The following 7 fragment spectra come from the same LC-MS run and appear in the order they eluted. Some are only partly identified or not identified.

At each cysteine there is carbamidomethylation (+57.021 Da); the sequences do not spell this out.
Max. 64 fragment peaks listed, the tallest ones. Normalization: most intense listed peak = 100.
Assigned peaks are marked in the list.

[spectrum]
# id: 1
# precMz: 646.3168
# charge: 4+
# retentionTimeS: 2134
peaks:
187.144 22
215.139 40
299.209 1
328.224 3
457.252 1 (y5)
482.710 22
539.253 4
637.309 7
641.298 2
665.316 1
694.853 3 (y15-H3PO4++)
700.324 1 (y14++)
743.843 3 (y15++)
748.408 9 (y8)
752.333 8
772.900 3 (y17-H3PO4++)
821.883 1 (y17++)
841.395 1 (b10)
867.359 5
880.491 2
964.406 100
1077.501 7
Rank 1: ASSPTSAPAAVGVSSGRPSS(+79.97)PPPPGGAR 0.45 or ASSPTSAPAAVGVSSGRPS(+79.97)SPPPPGGAR 0.10 or ASSPTSAPAAVGVSS(+79.97)GRPSSPPPPGGAR 0.05

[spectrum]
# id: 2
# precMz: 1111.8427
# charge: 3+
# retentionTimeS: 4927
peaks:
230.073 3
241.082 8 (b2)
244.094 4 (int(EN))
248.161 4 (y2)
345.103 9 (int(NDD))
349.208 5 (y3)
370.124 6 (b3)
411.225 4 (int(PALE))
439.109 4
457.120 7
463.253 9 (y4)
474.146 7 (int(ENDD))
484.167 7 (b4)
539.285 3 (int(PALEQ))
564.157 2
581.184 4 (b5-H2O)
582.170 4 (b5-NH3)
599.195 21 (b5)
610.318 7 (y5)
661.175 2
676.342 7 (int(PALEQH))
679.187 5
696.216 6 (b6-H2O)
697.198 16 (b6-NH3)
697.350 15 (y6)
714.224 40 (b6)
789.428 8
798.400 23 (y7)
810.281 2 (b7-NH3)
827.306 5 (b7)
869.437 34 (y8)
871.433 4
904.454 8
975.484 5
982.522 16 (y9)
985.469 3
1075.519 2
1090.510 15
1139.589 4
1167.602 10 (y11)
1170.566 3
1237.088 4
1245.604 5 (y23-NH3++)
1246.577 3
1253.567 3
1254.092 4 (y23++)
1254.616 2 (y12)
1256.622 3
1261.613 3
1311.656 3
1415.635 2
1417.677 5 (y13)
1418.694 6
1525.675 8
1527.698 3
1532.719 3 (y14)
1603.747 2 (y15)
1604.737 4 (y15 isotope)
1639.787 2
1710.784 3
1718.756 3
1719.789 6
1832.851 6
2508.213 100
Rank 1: (-18.01)-EEENDDLPALEQHIDADYSGQLATSFNTTK 0.75

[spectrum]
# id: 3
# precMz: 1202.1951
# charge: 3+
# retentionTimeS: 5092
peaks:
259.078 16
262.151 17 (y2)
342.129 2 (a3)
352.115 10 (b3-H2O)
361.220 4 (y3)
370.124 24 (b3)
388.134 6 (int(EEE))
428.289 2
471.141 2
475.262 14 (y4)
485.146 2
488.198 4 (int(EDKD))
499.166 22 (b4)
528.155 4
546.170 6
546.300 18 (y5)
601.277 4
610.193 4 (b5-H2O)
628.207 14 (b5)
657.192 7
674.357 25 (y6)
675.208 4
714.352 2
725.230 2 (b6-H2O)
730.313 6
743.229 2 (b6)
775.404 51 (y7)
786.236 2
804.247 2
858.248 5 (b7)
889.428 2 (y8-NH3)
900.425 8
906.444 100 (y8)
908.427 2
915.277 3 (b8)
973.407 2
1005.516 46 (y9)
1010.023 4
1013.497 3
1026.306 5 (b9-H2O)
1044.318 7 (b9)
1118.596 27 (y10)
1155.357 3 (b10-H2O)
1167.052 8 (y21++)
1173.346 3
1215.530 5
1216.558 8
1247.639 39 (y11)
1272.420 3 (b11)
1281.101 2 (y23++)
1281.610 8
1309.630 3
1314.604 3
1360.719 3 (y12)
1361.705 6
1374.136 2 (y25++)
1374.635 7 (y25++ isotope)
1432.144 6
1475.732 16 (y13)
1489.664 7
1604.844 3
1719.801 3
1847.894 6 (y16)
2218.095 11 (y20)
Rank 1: (-18.01)-EEEEEDDGEEVDAEGIEDKDIELVMTQANVSR 0.70

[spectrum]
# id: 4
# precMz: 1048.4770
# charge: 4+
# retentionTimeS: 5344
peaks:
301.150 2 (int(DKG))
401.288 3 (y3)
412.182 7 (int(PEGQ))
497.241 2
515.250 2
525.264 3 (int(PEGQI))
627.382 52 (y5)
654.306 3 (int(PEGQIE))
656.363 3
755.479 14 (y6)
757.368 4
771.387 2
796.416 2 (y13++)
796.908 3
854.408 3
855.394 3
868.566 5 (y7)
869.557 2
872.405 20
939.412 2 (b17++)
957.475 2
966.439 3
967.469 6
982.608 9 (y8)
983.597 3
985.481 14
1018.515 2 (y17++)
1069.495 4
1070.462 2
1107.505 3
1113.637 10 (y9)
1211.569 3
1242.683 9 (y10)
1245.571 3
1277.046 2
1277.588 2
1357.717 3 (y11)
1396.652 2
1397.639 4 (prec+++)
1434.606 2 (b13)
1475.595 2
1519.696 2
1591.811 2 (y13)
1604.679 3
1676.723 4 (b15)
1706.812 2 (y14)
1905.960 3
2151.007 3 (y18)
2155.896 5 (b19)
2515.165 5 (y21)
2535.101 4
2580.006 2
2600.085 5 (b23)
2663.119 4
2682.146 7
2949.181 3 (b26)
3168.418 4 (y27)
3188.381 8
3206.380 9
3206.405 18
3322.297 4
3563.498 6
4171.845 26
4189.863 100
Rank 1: AT(+79.97)DKGLEDIPEGQIESNYDETVDSFDEMNLKPELLR 0.55

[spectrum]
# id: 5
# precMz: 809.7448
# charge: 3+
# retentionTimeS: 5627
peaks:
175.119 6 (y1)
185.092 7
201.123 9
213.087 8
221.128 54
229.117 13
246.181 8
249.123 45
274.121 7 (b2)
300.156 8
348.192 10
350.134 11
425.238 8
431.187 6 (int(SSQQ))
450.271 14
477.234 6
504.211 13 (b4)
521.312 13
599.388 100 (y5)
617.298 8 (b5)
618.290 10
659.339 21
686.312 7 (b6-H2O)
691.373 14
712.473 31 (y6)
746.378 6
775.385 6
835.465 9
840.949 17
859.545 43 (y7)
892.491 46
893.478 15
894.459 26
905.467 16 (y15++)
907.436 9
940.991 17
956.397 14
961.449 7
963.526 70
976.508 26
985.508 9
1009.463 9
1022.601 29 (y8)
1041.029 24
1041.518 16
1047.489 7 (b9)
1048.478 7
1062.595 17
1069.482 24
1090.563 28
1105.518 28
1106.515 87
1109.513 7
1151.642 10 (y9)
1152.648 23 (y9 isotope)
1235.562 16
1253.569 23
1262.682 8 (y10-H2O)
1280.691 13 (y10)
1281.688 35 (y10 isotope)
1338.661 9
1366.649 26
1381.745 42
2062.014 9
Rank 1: ICTELSSQQVEEYFIPLTIR picked at isotope +1 0.60 or ICTELSSQQ(+0.98)VEEYFIPLTIR 0.15 or ICTELSSQ(+0.98)QVEEYFIPLTIR 0.10

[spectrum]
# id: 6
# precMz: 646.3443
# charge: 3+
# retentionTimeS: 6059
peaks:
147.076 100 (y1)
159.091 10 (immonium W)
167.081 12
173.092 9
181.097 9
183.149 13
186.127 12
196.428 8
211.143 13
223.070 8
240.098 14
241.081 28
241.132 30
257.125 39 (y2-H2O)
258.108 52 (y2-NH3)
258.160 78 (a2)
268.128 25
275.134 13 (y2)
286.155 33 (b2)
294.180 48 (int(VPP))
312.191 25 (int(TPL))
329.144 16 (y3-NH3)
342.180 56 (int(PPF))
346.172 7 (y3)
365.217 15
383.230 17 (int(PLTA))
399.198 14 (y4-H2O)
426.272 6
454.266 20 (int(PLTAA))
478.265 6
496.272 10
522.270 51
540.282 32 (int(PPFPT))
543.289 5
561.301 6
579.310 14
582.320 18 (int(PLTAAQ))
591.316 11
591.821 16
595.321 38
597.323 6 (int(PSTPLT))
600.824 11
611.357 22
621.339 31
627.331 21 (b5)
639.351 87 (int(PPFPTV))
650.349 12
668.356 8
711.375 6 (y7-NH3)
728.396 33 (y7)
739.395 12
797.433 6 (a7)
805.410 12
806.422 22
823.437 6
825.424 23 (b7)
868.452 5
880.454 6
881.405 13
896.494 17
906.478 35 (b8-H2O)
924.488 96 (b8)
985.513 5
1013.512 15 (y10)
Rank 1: WVPPFPTVPSTPLTAAQQ 0.90
Theoretical neutral mass: 1936.0094 Da
Matched intensity: 63%
Backbone bonds with an ion: 8 of 17

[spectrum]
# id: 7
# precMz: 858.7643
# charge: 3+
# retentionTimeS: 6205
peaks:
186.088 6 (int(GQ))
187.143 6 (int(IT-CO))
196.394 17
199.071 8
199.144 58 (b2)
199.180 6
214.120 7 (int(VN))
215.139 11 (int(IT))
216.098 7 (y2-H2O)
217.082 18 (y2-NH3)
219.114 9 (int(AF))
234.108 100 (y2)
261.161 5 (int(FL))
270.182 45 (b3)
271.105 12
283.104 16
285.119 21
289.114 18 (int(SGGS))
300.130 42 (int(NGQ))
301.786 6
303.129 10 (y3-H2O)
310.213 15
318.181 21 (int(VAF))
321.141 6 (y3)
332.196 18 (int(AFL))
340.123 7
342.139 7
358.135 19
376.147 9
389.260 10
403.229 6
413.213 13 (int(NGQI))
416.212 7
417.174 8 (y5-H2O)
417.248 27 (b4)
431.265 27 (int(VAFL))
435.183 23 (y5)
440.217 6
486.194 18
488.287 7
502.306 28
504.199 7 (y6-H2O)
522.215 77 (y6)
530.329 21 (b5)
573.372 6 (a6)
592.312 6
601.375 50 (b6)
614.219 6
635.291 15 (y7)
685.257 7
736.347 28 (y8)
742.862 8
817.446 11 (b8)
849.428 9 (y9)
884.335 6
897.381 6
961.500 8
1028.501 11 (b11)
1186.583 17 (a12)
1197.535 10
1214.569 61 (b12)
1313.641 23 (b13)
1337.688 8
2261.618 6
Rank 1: VVAFLASED(-18.01)GGWVNGQIITISGGSSQ 0.85
Theoretical neutral mass: 2573.2762 Da
Matched intensity: 74%
Backbone bonds with an ion: 16 of 25

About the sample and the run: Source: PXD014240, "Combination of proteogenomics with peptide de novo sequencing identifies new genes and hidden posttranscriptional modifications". Species: Sordaria macrospora. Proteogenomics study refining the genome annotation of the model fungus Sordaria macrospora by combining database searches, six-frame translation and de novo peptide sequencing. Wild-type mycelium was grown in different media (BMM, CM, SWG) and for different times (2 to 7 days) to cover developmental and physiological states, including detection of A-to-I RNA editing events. Conditions of this sample: strain: R19027 (wild type); genotype: wild type; genome: PRJNA391581; material: mycelium; time: 7 days; medium: BMM liquid medium; method: trypsin digestion, pH 8. The enzyme used for digestion was trypsin.